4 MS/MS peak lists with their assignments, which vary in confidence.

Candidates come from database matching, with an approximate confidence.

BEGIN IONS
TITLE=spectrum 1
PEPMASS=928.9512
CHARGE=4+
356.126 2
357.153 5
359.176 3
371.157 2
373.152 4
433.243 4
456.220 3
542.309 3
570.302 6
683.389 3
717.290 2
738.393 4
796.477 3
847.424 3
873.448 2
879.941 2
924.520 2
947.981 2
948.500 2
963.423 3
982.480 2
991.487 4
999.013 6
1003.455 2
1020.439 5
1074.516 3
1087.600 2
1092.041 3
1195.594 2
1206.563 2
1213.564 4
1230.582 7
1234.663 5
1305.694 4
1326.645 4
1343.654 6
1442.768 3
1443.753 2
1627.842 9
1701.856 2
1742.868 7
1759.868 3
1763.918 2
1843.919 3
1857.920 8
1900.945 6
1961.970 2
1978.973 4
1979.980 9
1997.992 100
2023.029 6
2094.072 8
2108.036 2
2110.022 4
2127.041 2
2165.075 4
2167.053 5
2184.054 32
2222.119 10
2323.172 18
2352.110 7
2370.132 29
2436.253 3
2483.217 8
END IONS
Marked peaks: 357.153 b4, 371.157 PGTN[+0.9840] internal, 373.152 WGE internal, 433.243 y4, 456.220 b5, 570.302 y5, 683.389 y6, 717.290 b7-17, 796.477 y7, 924.520 y8, 963.423 b9, 1020.439 b10, 1087.600 y9, 1213.564 b12-17, 1230.582 b12, 1234.663 y10, 1305.694 y11, 1326.645 b13-17, 1343.654 b13, 1442.768 y12, 1443.753 y12 13C, 1627.842 y14, 1742.868 y15, 1843.919 y16, 1900.945 y17, 1979.980 y18-18, 1997.992 y18, 2110.022 y19-17, 2127.041 y19, 2167.053 y20-17, 2184.054 y20, 2352.110 y21-18, 2370.132 y21, 2483.217 y22
Matches:
  NGNAVDYQTGPIIWGEPGTN[+0.9840]GQHAFYQLIHQGTK - 0.95
Intensity explained: 72% | Bond coverage: 22 of 33 | Organism: Enterobacter cloacae

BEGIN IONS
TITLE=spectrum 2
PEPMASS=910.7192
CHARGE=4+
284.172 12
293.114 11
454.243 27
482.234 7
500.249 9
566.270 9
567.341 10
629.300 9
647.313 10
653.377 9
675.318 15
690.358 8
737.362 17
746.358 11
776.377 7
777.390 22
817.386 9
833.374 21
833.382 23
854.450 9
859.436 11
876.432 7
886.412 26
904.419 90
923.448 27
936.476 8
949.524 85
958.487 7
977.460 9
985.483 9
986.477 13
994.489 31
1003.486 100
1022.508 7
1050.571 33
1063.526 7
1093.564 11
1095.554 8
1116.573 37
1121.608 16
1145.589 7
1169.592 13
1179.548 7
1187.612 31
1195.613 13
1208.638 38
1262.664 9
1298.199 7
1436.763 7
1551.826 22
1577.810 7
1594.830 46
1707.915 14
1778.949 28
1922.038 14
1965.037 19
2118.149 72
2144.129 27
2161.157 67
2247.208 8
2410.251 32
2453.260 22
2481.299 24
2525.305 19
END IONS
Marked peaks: 284.172 y2, 293.114 YE internal, 454.243 PVWA internal, 482.234 b6-18, 500.249 b6, 629.300 b7-18, 647.313 b7, 653.377 y6, 833.382 b9, 876.432 a10, 886.412 b10-18, 904.419 b10, 949.524 y9, 985.483 b11-18, 1003.486 b11, 1050.571 y10, 1116.573 b12, 1121.608 y11, 1145.589 y22^2, 1169.592 b13-18, 1187.612 b13, 1208.638 y12, 1262.664 y24^2, 1436.763 y14, 1577.810 y16-17, 1594.830 y16, 1707.915 y17, 1778.949 y18, 1965.037 y19, 2144.129 y21-17, 2161.157 y21, 2453.260 y23
Matches:
  TQGAAAFEGAVIAYEPVWAIGTGK[+43.0058]SATPAQAQAVHK - 0.85
Intensity explained: 63% | Bond coverage: 20 of 35 | Organism: Enterobacter cloacae

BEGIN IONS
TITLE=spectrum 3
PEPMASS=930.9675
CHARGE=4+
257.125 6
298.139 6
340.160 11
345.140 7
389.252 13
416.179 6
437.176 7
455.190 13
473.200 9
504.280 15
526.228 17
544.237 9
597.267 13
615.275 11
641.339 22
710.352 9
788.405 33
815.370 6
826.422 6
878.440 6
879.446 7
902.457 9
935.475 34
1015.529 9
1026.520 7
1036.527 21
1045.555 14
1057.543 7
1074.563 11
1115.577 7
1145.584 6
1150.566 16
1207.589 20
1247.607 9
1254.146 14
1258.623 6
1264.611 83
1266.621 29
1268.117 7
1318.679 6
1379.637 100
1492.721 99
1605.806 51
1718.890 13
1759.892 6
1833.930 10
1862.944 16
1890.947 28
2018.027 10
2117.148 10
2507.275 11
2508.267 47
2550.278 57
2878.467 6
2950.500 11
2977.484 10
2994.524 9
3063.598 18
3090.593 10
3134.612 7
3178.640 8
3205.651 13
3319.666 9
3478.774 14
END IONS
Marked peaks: 257.125 b4, 340.160 b5-18, 345.140 AGTD internal, 389.252 y3, 416.179 DKGD internal, 455.190 b6-18, 473.200 b6, 504.280 y4, 526.228 b7-18, 544.237 b7, 597.267 b8-18, 615.275 b8, 641.339 y5, 710.352 b9-18, 788.405 y6, 935.475 y7, 1036.527 y8, 1150.566 y9, 1207.589 y10, 1254.146 y22^2, 1264.611 y11, 1379.637 y12, 1492.721 y13, 1605.806 y14, 1718.890 y15, 1833.930 y16, 1890.947 y17, 2507.275 y22, 2878.467 y25
Matches:
  AGAGTDAAIDSLK[+43.0058]PYLDKGDIIIDGGNTFFHDTIR - 0.50
  AGAGTDAAIDSLKPYLDK[+43.0058]GDIIIDGGNTFFHDTIR - 0.40
Positional isomers that this scan does not fully resolve.
Organism: Enterobacter cloacae

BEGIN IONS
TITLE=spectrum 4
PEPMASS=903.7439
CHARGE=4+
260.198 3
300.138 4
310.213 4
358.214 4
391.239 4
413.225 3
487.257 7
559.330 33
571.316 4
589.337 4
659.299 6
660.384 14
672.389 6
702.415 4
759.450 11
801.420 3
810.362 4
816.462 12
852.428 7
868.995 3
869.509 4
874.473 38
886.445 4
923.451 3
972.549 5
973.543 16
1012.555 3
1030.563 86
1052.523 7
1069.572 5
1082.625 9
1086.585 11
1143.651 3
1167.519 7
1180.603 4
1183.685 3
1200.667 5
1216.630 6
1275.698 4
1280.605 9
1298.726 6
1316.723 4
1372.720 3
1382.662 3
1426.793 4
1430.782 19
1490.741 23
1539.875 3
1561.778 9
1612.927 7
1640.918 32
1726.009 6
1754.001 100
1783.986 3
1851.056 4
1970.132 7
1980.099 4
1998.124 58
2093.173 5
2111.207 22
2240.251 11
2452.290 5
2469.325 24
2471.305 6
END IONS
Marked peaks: 260.198 y2, 300.138 PAM internal, 310.213 b3-18, 358.214 IPF internal, 391.239 y3, 413.225 PAML internal, 487.257 PFIE internal, 559.330 y5, 571.316 b5, 659.299 PFIEGD internal, 660.384 y6, 672.389 PHNPII internal, 759.450 y7, 868.995 b16-17^2, 869.509 b8, 874.473 y8, 973.543 y9, 1012.555 y10-18, 1030.563 y10, 1082.625 b10, 1143.651 y11, 1200.667 y12, 1298.726 b12-18, 1372.720 y14, 1430.782 b13, 1612.927 a15, 1640.918 b15, 1726.009 a16, 1754.001 b16, 1851.056 b17, 1970.132 a18, 1980.099 b18-18, 1998.124 b18, 2111.207 b19, 2240.251 b20, 2452.290 b23-17, 2469.325 b23
Matches:
  ITLQN[+0.9840]GKINVPHNPIIPFIEGDGIGVDVTPAMLK - 0.95
Intensity explained: 78% | Bond coverage: 20 of 33

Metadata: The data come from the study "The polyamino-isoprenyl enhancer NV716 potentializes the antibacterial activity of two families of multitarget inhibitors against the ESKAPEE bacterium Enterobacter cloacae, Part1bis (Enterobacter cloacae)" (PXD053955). The sample material stems from Enterobacter cloacae. Experimental condition: strain: ATCC 23355; material: cell lysate; extract: streptavidin enrichment of click-labelled proteins. Enzyme used for proteolysis: trypsin. Spectra were acquired on Q Exactive Plus. The software merged each recognised isotope cluster into one peak at charge 1.